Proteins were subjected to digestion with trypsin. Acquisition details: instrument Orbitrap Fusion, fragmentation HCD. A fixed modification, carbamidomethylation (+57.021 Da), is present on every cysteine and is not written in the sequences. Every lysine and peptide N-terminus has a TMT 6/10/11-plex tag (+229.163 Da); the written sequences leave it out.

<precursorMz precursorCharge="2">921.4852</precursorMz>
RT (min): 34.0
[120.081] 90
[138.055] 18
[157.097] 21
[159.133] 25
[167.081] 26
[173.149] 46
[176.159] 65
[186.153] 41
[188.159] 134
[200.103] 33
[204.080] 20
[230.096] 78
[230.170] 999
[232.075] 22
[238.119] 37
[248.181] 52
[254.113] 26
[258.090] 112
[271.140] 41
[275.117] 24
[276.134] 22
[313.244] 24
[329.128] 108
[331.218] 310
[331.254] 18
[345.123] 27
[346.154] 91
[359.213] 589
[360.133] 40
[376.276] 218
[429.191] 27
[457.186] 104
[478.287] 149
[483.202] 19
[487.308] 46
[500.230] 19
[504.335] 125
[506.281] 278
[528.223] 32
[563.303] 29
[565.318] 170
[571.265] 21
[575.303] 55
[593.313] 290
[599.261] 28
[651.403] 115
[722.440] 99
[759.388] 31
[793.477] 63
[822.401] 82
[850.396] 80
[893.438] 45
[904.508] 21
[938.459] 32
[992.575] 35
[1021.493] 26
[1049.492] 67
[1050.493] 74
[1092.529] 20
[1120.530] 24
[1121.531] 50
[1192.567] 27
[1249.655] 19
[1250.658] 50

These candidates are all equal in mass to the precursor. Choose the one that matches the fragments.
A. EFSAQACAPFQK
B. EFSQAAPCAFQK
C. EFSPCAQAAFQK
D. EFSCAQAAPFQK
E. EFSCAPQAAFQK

C, that is, EFSPCAQAAFQK. Match counts for b and y ions: 7 for A, 9 for B, 13 for C, 7 for D and 11 for E.

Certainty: 99%
Ion assignments: 120.081 immonium F; 200.103 int AQ; 204.080 int CA-CO; 230.096 int PC-CO; 230.170 tag ion; 232.075 int CA; 258.090 int PC; 271.140 int AQA; 276.134 int FQ; 329.128 int PCA; 331.218 a1; 345.123 int SPC; 359.213 b1; 360.133 int CAQ; 376.276 y1; 457.186 int PCAQ; 478.287 a2; 487.308 y2-NH3; 504.335 y2; 506.281 b2; 528.223 int PCAQA; 565.318 a3; 575.303 b3-H2O; 593.313 b3; 599.261 int PCAQAA; 651.403 y3; 722.440 y4; 793.477 y5; 822.401 a5; 850.396 b5; 904.508 y6-NH3; 992.575 y7; 1021.493 a7; 1049.492 b7; 1050.493 b7 isotope; 1092.529 a8; 1120.530 b8; 1249.655 y9